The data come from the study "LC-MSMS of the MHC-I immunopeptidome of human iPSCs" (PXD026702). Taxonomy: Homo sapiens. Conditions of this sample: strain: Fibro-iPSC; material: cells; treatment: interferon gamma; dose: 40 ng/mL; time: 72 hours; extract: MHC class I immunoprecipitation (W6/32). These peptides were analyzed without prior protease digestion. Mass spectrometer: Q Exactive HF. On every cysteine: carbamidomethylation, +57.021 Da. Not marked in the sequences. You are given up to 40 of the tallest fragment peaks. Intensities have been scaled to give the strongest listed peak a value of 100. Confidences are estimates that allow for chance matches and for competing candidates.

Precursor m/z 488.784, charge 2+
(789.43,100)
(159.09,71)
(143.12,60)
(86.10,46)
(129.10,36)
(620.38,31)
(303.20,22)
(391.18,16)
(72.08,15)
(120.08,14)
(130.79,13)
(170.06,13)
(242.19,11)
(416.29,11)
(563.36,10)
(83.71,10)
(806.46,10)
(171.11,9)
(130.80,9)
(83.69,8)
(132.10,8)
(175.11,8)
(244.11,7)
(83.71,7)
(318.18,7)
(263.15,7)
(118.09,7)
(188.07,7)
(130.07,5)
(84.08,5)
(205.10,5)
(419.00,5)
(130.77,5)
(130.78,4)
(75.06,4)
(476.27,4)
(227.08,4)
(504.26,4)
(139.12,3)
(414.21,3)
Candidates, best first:
1. GIWGFIKGV (99%)
Theoretical neutral mass: 975.5542 Da | Bonds covered: 7 of 8 | Residues whose order the peaks leave open: G1-I2
Marked peaks: immonium V 72.08 | immonium K-NH3 84.08 | immonium L/I 86.10 | y1 118.09 | immonium F 120.08 | a2 143.12 | immonium W 159.09 | b2 171.11 | y2 175.11 | GF internal 205.10 | IK internal 242.19 | WG internal 244.11 | y3 303.20 | GFI internal 318.18 | WGF internal 391.18 | b4 414.21 | y4 416.29 | IWGF internal 504.26 | y5 563.36 | y6 620.38 | y7-NH3 789.43 | y7 806.46